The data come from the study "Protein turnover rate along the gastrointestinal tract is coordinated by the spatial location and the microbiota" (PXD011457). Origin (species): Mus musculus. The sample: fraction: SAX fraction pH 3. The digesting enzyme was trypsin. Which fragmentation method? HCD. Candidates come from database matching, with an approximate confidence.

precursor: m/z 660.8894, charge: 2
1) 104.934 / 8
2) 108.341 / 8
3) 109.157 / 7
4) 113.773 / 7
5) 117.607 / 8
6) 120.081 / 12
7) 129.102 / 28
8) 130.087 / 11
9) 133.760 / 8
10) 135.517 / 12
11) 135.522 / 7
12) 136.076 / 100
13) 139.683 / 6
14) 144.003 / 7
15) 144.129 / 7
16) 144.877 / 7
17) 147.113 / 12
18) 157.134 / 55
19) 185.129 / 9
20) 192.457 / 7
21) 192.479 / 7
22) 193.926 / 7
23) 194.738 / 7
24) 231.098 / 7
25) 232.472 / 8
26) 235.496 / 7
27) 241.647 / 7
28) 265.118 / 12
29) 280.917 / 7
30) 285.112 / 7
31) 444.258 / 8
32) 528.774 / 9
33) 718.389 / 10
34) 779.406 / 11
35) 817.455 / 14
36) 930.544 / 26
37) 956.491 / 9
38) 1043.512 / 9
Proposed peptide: YGRIVEVLLMK [0.90]
PTMs: none
Error: +0.5 ppm
Protein match: RNA-binding motif protein, X chromosome (Rbmx, Q9WV02)
Organism: Mus musculus
Ions assigned: 147.113 = y1; 718.389 = b6; 817.455 = b7; 930.544 = b8; 129.102 = y1-H2O; 130.087 = y1-NH3; 136.076 = imm Y